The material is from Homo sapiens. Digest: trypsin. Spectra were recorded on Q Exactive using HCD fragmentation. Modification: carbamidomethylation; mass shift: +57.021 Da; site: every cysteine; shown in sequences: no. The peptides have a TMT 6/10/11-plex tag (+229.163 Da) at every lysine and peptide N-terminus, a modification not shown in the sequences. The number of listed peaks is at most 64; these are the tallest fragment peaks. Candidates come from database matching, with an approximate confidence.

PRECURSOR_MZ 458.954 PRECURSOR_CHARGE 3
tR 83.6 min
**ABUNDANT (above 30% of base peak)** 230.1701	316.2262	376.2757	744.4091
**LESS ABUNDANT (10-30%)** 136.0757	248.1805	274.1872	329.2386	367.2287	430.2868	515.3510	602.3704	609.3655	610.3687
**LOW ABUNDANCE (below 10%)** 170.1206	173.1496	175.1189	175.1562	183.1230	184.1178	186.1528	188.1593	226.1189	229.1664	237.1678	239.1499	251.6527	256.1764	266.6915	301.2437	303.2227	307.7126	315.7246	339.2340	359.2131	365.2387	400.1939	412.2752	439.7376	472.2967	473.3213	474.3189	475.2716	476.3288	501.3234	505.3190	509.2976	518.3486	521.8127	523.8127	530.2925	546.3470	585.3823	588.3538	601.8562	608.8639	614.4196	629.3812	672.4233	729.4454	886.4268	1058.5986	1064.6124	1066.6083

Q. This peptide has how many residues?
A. 8 amino acid residues.

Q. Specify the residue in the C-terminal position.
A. Lysine [K].

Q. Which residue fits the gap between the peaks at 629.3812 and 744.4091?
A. A gap of 115.0279 fits aspartate (D), residue mass 115.0269.

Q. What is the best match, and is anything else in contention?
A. VTAQDVRK
P(correct): 99%

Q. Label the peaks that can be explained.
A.
230.1701: cleaved tag
266.6915: y2^2
301.2437: a1
307.7126: y3-17^2
316.2262: y3^2
329.2386: b1
376.2757: y1
412.2752: b2-18
430.2868: b2
501.3234: b3
515.3510: y2-17
523.8127: y7^2
614.4196: y3-17
629.3812: b4
729.4454: y4-17
744.4091: b5

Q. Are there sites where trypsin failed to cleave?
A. No cut occurred after R7, so the count is 1.

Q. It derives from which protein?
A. Moesin (MSN, P26038), residues 65 to 72.